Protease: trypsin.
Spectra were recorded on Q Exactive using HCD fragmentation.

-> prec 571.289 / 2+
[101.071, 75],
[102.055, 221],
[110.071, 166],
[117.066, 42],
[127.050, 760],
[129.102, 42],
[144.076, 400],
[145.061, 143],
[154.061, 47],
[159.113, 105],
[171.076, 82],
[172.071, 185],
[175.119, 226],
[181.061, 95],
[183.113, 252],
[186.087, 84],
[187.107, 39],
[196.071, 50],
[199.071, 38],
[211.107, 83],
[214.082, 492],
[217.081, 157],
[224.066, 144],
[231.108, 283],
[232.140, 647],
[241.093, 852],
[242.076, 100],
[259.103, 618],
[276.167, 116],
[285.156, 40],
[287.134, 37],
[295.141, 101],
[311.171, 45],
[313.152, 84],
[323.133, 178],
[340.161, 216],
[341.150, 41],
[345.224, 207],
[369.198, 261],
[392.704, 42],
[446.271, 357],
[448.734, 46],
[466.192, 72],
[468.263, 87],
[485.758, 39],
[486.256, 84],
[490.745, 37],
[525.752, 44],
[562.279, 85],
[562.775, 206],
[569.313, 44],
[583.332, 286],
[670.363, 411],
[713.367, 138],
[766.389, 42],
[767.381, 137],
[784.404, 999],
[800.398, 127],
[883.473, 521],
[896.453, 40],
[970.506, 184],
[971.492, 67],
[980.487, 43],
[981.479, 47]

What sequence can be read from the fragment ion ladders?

The precursor's neutral mass is 1140.563 Da, given m/z 571.289 and charge 2+.

y series (read from the C-terminus; start 19.018, water plus a proton):
y1 175.119: +156.101 = R
y2 232.140: +57.021 = G
y3 345.224: +113.084 = L/I
y4 446.271: +101.047 = T
y5 583.332: +137.061 = H
y6 670.363: +87.031 = S
y7 784.404: +114.041 = N
y8 883.473: +99.069 = V
y9 970.506: +87.033 = S
Spacing between the final y ion and MH+: 171.06 = N with the terminal +57.02

In the b series, reading runs from the N-terminus and begins at a proton (1.007):
b1 172.071: +171.064 = N with the terminal +57.02
b2 259.103: +87.032 = S

Peptide match (cam)-NSVNSHTIGR; calc. mass 1140.564 Da. The ladders do not distinguish L from I.

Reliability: 90%
Fragment ions: 175.119: y1, 232.140: y2, 345.224: y3, 446.271: y4, 583.332: y5, 670.363: y6, 784.404: y7, 392.704: y7(2+), 883.473: y8, 970.506: y9, 485.758: y9(2+), 172.071: b1, 259.103: b2, 766.389: y7-H2O, 767.381: y7-NH3, 241.093: b2-H2O, 242.076: b2-NH3, 340.161: b3-H2O, 144.076: a1, 231.108: a2, 562.279: precursor-H2O(2+), 562.775: precursor-NH3(2+), 159.113: internal-SV-CO, 187.107: internal-SV, 110.071: immonium H